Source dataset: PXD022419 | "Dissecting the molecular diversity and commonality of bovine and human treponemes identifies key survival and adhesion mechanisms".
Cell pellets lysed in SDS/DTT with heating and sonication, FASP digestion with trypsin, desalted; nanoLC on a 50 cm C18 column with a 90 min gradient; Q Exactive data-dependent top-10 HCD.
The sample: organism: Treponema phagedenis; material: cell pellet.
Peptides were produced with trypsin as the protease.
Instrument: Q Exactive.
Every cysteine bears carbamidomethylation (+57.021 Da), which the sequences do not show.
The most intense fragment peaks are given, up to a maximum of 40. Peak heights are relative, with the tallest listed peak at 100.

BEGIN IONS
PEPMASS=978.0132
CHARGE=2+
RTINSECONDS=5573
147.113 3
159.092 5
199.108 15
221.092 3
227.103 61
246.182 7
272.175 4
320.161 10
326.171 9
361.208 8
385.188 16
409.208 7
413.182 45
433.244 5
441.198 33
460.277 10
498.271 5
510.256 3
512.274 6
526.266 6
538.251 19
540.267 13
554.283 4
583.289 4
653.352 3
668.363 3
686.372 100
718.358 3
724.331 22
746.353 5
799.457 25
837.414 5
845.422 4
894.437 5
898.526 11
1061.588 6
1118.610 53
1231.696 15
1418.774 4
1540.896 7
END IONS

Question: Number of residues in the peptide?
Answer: Residue count: 17.

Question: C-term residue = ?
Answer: Lysine [K].

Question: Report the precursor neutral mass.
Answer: 1954.012 Da, the result of (m/z minus 1.00728) times 2.

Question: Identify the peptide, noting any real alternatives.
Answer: [Gln->pyro-Glu]-QTVPEWIGYVIPEVDVK
Confidence: 0.98

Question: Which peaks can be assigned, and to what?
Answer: y1 = 147.113, y2 = 246.182, y3 = 361.208, y4 = 460.277, y6 = 686.372, y7 = 799.457, y8 = 898.526, y9 = 1061.588, y10 = 1118.610, y11 = 1231.696, b4 = 409.208, b5 = 538.251, b6 = 724.331, b7 = 837.414, b8 = 894.437, y6-H2O = 668.363, a5 = 510.256, int(PE-CO) = 199.108, int(GY) = 221.092, int(PE) = 227.103, int(GYV) = 320.161, int(VPE) = 326.171, int(PEW) = 413.182, int(IGYV) = 433.244, int(PEVD) = 441.198, int(PEWI) = 526.266, int(PEVDV) = 540.267, int(PEWIG) = 583.289, int(PEWIGY) = 746.353, imm(W) = 159.092

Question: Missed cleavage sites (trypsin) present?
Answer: None were missed.

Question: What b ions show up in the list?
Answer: b4, b5, b6, b7 and b8.